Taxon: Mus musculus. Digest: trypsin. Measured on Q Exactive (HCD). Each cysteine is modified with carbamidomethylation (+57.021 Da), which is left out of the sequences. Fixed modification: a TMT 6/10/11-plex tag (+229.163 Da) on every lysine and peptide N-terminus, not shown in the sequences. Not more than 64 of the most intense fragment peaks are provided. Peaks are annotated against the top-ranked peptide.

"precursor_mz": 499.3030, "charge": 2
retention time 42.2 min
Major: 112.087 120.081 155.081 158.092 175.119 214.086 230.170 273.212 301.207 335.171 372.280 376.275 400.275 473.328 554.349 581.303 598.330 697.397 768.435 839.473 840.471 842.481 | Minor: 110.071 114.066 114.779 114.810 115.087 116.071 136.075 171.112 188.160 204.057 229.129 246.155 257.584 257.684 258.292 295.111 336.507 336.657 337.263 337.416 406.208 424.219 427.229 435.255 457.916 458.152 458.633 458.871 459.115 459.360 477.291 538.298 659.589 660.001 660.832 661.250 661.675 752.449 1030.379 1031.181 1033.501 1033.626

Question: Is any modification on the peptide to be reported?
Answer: Negative.

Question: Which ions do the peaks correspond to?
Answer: 175.119: y1 +R, 246.155: y2 +A, 598.330: y6, 697.397: y7 +V, 301.207: b1 +A, 400.275: b2 +V, 554.349: b4 +PG, 752.449: b6 +PT, 158.092: y1-NH3, 229.129: y2-NH3, 427.229: y4-NH3, 581.303: y6-NH3, 273.212: a1, 372.280: a2, 155.081: internal PG, 424.219: internal PGPTA, 112.087: Imm-R-NH3, 230.170: tag ion

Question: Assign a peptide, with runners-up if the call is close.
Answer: AVPGPTAR
Certainty: fairly high

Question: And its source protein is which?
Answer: Lysosomal cobalamin transporter ABCD4 (Abcd4, O89016), residues 2 to 9.

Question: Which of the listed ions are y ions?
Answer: y1, y2, y6 and y7.

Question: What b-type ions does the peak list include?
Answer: b1, b2, b4 and b6.